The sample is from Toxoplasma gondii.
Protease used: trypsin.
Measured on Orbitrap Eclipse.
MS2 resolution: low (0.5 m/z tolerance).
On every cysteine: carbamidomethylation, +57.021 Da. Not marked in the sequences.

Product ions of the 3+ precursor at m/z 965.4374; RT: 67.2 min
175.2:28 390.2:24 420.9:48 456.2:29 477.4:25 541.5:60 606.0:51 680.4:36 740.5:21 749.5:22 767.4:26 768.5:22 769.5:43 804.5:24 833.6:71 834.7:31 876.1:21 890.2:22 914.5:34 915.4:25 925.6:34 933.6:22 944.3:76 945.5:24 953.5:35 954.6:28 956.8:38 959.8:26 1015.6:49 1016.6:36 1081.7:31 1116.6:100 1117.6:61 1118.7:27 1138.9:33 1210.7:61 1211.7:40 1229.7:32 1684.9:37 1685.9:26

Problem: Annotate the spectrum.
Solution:
175.2,y1
767.4,y6
914.5,y7
1015.6,y8
1116.6,y9
1229.7,y10
1684.9,y14
680.4,b6
420.9,b7^2
953.5,b8
477.4,b8^2
1081.7,b9
541.5,b9^2
1210.7,b10
606.0,b10^2
769.5,b13^2
833.6,b14^2
890.2,b15^2
749.5,y6-18
925.6,a8
959.8,precursor-18^3
915.4,y7 iso1
1016.6,y8 iso1
1117.6,y9 iso1
1211.7,b10 iso1
1685.9,y14 iso1

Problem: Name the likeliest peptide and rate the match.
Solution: HRDTGLCIQEPDDQITTFENYGER
Chance of being right: 0.99
Other candidates: nothing close

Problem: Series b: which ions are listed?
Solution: b6, b7, b8, b9, b10, b13, b14 and b15.